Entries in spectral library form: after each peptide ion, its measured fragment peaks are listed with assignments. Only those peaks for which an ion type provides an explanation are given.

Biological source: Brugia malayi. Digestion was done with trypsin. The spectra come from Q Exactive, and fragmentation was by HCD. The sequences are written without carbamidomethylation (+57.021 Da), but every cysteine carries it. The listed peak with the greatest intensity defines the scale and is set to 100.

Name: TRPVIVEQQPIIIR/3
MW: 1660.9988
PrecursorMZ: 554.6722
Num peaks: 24
101.071 37 imm. Q
102.055 19 imm. E
175.118 30 y1
241.129 32 b2-NH3
258.155 18 b2
271.175 9 y2-NH3
288.202 12 y2
306.214 11 y5²⁺
324.227 11 int(PII)
401.286 17 y3
426.281 15 a4
454.276 24 b4
514.370 12 y4
539.365 33 a5
567.359 54 b5
611.422 100 y5
638.433 21 a6
666.427 39 b6
722.453 7 y6-NH3
739.480 13 y6
767.475 10 a7
795.470 28 b7
867.539 8 y7
923.529 9 b8
Confidence: firm, 99%

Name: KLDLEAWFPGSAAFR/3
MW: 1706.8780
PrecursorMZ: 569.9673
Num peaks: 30
102.055 3 imm. E
120.081 100 imm. F
127.086 3 int(PG-CO)
155.081 10 int(PG)
158.092 5 y1-NH3
159.091 26 imm. W
175.119 9 y1
201.123 14 int(LD-CO)
224.103 4 int(PGS-H2O)
229.117 5 int(LD)
242.113 8 int(PGS)
243.134 3 int(LE)
258.124 2 int(AW)
305.159 6 y2-NH3
313.150 4 int(PGSA)
344.180 3 y7-H2O²⁺
353.187 14 y7²⁺
357.212 4 b3
393.222 3 y3
426.720 3 y8²⁺
464.260 4 y4
551.291 8 y5
590.301 3 y6-H2O
599.338 3 b5
608.313 20 y6
670.376 6 b6
687.352 3 y7-H2O
705.366 40 y7
856.453 14 b7
1003.514 5 b8
Confidence: firm, 99%

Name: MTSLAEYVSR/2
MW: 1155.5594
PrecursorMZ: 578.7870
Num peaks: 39
102.055 2 imm. E
104.053 43 imm. M
112.087 3 imm. R-NH3
136.075 26 imm. Y
158.092 11 y1-NH3
173.091 3 int(AE-CO)
173.128 34 int(SL-CO)
175.118 25 y1
185.128 6 int(LA)
201.086 14 int(AE)
201.123 17 int(SL)
205.100 47 a2
215.084 24 b2-H2O
233.094 35 b2
245.123 16 y2-NH3
254.149 3 int(SLA-H2O)
262.150 12 y2
265.117 9 int(EY-CO)
272.159 7 int(SLA)
293.113 8 int(EY)
302.116 29 b3-H2O
314.170 2 int(LAE)
320.127 2 b3
361.217 13 y3
364.149 14 int(AEY)
401.202 3 int(SLAE)
405.215 3 a4
415.198 6 b4-H2O
433.210 2 b4
453.735 7 y8-H2O²⁺
504.249 3 b5
507.257 3 y4-NH3
524.281 43 y4
653.323 43 y5
724.360 100 y6
837.443 27 y7
906.467 2 y8-H2O
924.476 95 y8
1025.524 24 y9
Confidence: firm, 99%

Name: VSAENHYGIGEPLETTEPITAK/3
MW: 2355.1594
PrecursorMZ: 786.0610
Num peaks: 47
102.055 19 imm. E
110.071 28 imm. H
129.102 18 y1-H2O
130.086 15 y1-NH3
147.112 23 y1
159.076 12 int(SA)
159.112 16 a2
169.096 4 b2-H2O
183.148 100 int(PL-CO)
187.071 7 int(GE)
187.107 13 b2
209.092 4 int(EP-H2O)
211.143 45 int(PL)
218.149 19 y2
227.101 24 int(EP)
231.097 6 int(ET)
240.133 15 b3-H2O
243.133 12 int(LE)
252.109 5 int(NH)
284.123 14 int(GEP)
294.179 14 int(PIT-H2O)
312.190 22 int(PIT)
319.196 39 y3
340.185 23 int(EPL)
381.149 5 int(ENH)
383.226 5 int(PITA)
441.232 6 int(PLET)
452.186 4 int(AENH)
529.332 57 y5
579.258 12 b11²⁺
591.320 13 y11-H2O²⁺
600.327 52 y11²⁺
610.290 15 a6
627.787 6 b12²⁺
638.285 14 b6
658.373 15 y6
684.330 7 b13²⁺
759.421 22 y7
801.345 11 b7
858.367 18 b8
860.470 38 y8
971.449 17 b9
989.515 27 y9
1102.596 5 y10
1129.518 5 a11
1157.515 54 b11
1199.643 15 y11
Confidence: firm, 99%